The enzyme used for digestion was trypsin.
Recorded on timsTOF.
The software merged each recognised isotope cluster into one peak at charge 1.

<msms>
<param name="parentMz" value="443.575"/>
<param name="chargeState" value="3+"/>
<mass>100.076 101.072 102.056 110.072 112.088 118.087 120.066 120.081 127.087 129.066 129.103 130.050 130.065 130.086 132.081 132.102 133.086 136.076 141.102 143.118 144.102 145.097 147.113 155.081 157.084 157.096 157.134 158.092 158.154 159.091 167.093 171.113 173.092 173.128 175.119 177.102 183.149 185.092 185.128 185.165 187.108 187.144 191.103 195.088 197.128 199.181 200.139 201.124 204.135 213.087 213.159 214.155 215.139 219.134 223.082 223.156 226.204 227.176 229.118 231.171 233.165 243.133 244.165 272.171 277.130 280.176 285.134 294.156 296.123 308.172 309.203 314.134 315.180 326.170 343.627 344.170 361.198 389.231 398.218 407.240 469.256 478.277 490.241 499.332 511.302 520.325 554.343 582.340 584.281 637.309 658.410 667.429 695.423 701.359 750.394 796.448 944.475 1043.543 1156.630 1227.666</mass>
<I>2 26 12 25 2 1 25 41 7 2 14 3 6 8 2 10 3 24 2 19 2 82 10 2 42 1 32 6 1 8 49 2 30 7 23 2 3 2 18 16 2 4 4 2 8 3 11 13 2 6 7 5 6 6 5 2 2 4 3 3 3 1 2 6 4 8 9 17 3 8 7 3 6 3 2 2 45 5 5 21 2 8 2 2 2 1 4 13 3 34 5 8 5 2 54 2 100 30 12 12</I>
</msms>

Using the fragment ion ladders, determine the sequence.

Precursor: m/z 443.575; charge: 3+; neutral mass: 1327.703 Da.

y fragments, read from the C-terminus, starting with one water and one proton (19.018):
y1 175.119: +156.101 = R
y2 361.198: +186.079 = W
y3 490.241: +129.043 = E
y4 637.309: +147.068 = F
y5 750.394: +113.085 = L/I
y6 944.475: +194.081 = H(+57.02)
y7 1043.543: +99.068 = V
y8 1156.630: +113.087 = L/I
y9 1227.666: +71.036 = A
The gap from the last y ion to the whole peptide (MH+) is 101.04, which corresponds to T

The spectrum is assigned to TAIVH[Carbamidomethyl]LFEWR, calculated mass 1327.704 Da. The steps do not tell L from I, so the letters chosen there are not shown by the ladders.

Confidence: 90%
What each peak is: 175.119 = y1; 361.198 = y2; 490.241 = y3; 637.309 = y4; 750.394 = y5; 944.475 = y6; 1043.543 = y7; 1156.630 = y8; 1227.666 = y9; 173.092 = b2; 158.092 = y1-NH3; 344.170 = y2-NH3; 155.081 = b2-H2O; 145.097 = a2; 157.134 = AI-CO internal; 185.128 = AI internal; 185.165 = IV-CO internal; 213.159 = IV internal; 280.176 = H[Carbamidomethyl]L-CO internal; 294.156 = VH[Carbamidomethyl] internal; 308.172 = H[Carbamidomethyl]L internal; 407.240 = IVH[Carbamidomethyl] internal; 478.277 = AIVH[Carbamidomethyl] internal; 520.325 = IVH[Carbamidomethyl]L internal; 584.281 = H[Carbamidomethyl]LFE internal; 102.056 = Imm-E; 110.072 = Imm-H; 112.088 = Imm-R-NH3; 120.081 = Imm-F; 159.091 = Imm-W